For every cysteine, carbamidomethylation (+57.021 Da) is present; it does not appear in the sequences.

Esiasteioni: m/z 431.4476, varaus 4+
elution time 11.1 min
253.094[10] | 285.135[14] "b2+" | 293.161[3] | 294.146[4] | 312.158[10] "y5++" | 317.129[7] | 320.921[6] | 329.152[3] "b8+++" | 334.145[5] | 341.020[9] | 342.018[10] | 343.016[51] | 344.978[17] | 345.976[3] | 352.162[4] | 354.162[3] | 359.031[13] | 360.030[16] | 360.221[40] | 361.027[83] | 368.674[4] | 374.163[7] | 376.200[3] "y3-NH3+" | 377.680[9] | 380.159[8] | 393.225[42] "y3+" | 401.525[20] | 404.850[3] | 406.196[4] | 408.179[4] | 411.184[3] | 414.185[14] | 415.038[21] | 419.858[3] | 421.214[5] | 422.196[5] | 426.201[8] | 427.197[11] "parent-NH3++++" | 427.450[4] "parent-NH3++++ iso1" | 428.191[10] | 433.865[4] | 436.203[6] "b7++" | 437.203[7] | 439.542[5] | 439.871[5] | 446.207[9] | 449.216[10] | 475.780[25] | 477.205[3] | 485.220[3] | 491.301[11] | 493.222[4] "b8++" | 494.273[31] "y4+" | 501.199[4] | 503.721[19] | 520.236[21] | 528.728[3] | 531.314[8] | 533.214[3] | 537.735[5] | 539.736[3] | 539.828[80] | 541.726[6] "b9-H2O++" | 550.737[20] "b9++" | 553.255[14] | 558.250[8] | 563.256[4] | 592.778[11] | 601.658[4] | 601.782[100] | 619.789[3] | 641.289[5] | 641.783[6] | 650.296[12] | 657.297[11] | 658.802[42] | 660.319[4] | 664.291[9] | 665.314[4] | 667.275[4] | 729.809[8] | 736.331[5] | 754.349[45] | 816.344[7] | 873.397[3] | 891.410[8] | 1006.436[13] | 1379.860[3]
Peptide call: FHKEEEANDETFAR - probable
Chemical formula: C74H107N21O27 | Share of listed intensity explained: 14% | Backbone bonds with an ion: 6 of 13 | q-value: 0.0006 | Protein: Phosphoglycerate kinase (pgk, Q1D8J0) | Species: Myxococcus xanthus | Precursor neutral mass: 1721.761 Da

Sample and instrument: Sampled organism(s): Myxococcus xanthus DK 1622. Recorded for this sample: strain: DK1622 background; material: cells. Protease used: trypsin. How were the spectra acquired? On Orbitrap Exploris 480, using HCD.